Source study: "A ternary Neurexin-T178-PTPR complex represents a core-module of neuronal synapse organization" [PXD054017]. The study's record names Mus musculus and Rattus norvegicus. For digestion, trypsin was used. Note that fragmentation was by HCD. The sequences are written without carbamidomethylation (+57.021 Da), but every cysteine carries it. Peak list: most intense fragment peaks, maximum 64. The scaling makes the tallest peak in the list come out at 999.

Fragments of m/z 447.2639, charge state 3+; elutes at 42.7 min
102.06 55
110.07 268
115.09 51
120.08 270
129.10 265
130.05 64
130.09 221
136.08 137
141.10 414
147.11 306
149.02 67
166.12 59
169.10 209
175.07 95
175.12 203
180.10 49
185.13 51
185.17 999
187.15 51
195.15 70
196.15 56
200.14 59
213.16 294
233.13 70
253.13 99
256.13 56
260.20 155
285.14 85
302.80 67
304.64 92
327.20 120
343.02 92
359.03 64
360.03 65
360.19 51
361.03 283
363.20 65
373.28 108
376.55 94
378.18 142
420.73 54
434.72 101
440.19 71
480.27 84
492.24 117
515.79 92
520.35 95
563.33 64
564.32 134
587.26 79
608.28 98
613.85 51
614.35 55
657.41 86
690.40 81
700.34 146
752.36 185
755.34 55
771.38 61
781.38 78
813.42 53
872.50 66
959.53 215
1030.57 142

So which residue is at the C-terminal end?
Lysine, symbol K.

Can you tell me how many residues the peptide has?
It has 12 residues.

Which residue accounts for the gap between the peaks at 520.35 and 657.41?
With a residue mass of 137.06, histidine (H) matches the gap of 137.06.

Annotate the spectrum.
147.11: y1
260.20: y2
373.28: y3
187.15: y3(2+)
520.35: y4
657.41: y5
872.50: y7
959.53: y8
480.27: y8(2+)
1030.57: y9
515.79: y9(2+)
564.32: y10(2+)
376.55: y10(3+)
613.85: y11(2+)
213.16: b2
129.10: y1-H2O
130.09: y1-NH3
195.15: b2-H2O
185.17: a2
141.10: int(PA-CO)
169.10: int(PA)
175.07: int(SS)
256.13: int(PAS)
285.14: int(HF)
440.19: int(SSQH)
608.28: int(PASSQH)
110.07: immonium H
120.08: immonium F
614.35: y11(2+) 13C

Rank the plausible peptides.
{"IVPASSQHFLLK": "99%"}